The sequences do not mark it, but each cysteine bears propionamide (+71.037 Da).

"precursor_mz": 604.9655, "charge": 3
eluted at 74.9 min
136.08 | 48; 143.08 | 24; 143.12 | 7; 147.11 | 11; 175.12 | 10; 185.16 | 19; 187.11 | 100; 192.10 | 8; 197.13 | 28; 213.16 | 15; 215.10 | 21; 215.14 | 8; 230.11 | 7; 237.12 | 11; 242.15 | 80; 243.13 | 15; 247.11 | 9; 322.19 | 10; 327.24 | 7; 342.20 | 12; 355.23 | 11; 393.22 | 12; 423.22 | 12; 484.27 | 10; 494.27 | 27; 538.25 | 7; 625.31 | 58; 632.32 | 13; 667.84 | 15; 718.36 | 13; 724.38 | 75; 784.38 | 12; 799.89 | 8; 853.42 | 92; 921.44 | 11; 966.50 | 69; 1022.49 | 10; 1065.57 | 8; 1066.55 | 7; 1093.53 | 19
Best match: DVYTAGIATHFVDFEK
ID confidence: confident
Molecular formula: C84H121N19O26; Theoretical neutral mass: 1811.8730 Da; Intensity explained: 41%; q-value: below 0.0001; Source protein: 3-hydroxyisobutyryl-CoA hydrolase, mitochondrial (HIBCH, Q2HJ73); Position in protein: 206-221; Organism: Bos taurus
Peak identities: [(147.11, "y1"), (423.22, "y3"), (538.25, "y4"), (784.38, "y6"), (921.44, "y7"), (1022.49, "y8"), (1093.53, "y9"), (632.32, "y11++"), (667.84, "y12++"), (718.36, "y13++"), (799.89, "y14++"), (215.10, "b2"), (187.11, "a2"), (230.11, "internal TAG"), (242.15, "internal AGI"), (136.08, "imm(Y)")]

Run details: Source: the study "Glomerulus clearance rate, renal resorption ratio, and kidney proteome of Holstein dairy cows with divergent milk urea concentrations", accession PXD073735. The origin of the sample is Bos taurus. Experimental condition: strain: German Holstein; material: kidney cortex and medulla; medium: total mixed ration, 15% crude protein. The digest was prepared with trypsin. The instrument in this experiment was Q Exactive HF.